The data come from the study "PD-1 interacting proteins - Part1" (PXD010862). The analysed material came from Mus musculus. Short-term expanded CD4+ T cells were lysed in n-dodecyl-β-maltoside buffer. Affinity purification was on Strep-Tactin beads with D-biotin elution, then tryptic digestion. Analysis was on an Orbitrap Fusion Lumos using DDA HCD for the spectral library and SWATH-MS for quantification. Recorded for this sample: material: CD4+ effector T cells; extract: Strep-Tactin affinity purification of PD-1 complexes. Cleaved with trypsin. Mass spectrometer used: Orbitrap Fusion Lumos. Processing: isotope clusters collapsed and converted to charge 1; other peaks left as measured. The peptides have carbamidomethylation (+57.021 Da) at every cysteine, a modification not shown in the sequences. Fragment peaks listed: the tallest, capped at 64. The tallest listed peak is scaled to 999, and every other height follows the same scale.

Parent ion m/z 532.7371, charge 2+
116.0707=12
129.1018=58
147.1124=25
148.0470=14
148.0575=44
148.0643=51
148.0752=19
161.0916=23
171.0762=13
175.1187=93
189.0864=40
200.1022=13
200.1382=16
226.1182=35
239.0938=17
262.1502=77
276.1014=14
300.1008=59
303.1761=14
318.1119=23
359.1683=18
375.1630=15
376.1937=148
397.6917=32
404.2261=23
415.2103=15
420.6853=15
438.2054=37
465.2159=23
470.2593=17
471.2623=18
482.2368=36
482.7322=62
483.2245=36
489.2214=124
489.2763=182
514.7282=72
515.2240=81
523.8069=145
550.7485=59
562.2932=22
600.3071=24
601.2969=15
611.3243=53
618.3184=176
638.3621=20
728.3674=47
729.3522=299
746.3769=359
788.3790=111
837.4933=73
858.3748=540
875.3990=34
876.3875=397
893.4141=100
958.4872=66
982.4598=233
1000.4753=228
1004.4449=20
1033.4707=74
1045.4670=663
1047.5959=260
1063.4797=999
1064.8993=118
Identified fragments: [(175.1187, "y(1)"), (262.1502, "y(2)"), (376.1937, "y(3)"), (489.2763, "y(4)"), (618.3184, "y(5)"), (729.3522, "y(6)"), (876.3875, "y(7)"), (489.2214, "y(8)²⁺"), (189.0864, "b(2)"), (359.1683, "y(3)-NH3"), (471.2623, "y(4)-H2O"), (600.3071, "y(5)-H2O"), (601.2969, "y(5)-NH3"), (858.3748, "y(7)-H2O"), (171.0762, "b(2)-H2O"), (318.1119, "b(3)-H2O"), (161.0916, "a(2)")]
What it could be:
#1 STM[Oxidation]Q[Ammonia-loss]ELNSR | 0.70
#2 something unlisted | 0.30
Neutral mass: 1063.460 Da